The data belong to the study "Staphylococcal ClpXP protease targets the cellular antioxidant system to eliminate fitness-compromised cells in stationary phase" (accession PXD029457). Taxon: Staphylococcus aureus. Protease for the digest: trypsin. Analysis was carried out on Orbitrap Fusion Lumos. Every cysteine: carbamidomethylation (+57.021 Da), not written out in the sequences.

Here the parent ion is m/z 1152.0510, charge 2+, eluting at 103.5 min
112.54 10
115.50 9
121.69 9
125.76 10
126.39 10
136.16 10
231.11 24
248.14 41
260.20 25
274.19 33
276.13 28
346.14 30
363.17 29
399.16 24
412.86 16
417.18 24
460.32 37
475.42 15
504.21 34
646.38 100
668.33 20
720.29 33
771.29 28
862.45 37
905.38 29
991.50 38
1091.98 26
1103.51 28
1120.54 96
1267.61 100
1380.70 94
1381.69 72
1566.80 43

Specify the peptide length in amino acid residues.
Its length is 21 residues.

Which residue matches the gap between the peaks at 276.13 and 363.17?
Gap: 87.04 | Match: serine (S) | Residue mass: 87.03

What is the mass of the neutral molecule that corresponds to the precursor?
2302.087 Da, found by subtracting 1.00728 from the m/z and multiplying the difference by 2.

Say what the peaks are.
260.20 y2+ | 460.32 y4+ | 646.38 y6+ | 862.45 y8+ | 991.50 y9+ | 1120.54 y10+ | 1267.61 y11+ | 1380.70 y12+ | 1566.80 y14+ | 276.13 b2+ | 363.17 b3+ | 1103.51 y10-NH3+ | 346.14 b3-NH3+ | 417.18 b4-NH3+ | 504.21 b5-NH3+ | 720.29 b7-NH3+ | 248.14 a2+

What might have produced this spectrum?
QFSASDTSVIFEETDGETVLK (prob. 0.99)

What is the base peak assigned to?
That peak, m/z 646.38, is y6+: the last 6 residues (GETVLK), charge 1+.